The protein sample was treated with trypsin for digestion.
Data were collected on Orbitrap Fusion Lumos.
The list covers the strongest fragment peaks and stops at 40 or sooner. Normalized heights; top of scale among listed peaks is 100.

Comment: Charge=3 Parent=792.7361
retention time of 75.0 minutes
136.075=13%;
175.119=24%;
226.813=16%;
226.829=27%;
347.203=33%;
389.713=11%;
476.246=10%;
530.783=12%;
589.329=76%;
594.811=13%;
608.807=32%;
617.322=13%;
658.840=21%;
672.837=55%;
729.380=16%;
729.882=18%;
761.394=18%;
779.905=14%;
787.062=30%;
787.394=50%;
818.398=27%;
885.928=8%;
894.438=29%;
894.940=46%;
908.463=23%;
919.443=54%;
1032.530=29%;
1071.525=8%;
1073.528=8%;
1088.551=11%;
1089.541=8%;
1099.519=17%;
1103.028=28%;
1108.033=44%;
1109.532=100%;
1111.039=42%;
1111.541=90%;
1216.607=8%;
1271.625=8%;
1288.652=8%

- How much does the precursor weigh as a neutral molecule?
  By the relation M = (m/z − 1.00728) × 3, M is 2375.186 Da.

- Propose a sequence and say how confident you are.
  [TMTpro]-MRGEFYQQLTNDLETAR, probability 0.99

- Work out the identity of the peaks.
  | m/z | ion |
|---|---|
| 136.075 | Imm-Y |
| 175.119 | y(1) |
| 347.203 | y(3) |
| 389.713 | b(4)++ |
| 476.246 | y(4) |
| 589.329 | y(5) |
| 608.807 | b(7)++ |
| 672.837 | b(8)++ |
| 729.380 | b(9)++ |
| 729.882 | b(9)++ isotope |
| 761.394 | b(4)-NH3 |
| 779.905 | b(10)++ |
| 787.062 | prec-NH3+++ |
| 787.394 | prec-NH3+++ isotope |
| 818.398 | y(7) |
| 885.928 | b(12)-NH3++ |
| 894.438 | b(12)++ |
| 894.940 | b(12)++ isotope |
| 908.463 | b(5)-NH3 |
| 919.443 | y(8) |
| 1032.530 | y(9) |
| 1071.525 | b(6)-NH3 |
| 1088.551 | b(6) |
| 1216.607 | b(7) |
| 1271.625 | y(11)-NH3 |
| 1288.652 | y(11) |

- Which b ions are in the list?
  b4, b6, b7, b8, b9, b10 and b12.

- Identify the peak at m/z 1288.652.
  m/z 1288.652, ion y(11), the last 11 residues (QQLTNDLETAR), charge 1+.

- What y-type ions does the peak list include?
  y1, y3, y4, y5, y7, y8, y9 and y11.